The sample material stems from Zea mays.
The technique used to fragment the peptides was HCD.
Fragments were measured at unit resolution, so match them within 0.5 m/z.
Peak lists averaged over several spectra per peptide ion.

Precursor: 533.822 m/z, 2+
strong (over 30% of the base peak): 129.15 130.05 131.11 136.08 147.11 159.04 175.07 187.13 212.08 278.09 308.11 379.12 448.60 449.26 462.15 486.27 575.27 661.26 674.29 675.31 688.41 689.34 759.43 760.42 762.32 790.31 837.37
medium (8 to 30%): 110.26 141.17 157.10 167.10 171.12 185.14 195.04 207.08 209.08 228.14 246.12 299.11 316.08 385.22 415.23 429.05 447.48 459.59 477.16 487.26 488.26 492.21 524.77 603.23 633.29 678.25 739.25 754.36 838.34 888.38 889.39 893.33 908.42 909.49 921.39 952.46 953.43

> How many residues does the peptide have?
The peptide has 10 residues.

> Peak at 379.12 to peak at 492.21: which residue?
Peak-to-peak difference 113.09; matches leucine or isoleucine (L/I), residue mass 113.08.

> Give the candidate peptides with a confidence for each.
LGHALISSLR 0.99

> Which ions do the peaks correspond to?
y1-18 = 157.10, b2 = 171.12, y1 = 175.07, b3 = 308.11, b4 = 379.12, y8^2 = 449.26, y4 = 462.15, y9^2 = 477.16, b5 = 492.21, precursor-18^2 = 524.77, y5 = 575.27, b7-18 = 674.29, b7-18 13C = 675.31, y6 = 688.41, y6 13C = 689.34, y7 = 759.43, y7 13C = 760.42

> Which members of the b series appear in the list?
b2, b3, b4 and b5.

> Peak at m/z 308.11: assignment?
What appears at m/z 308.11 is b3, namely the first 3 residues (LGH), charge 1+.

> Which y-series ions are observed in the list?
y1, y4, y5, y6, y7, y8 and y9.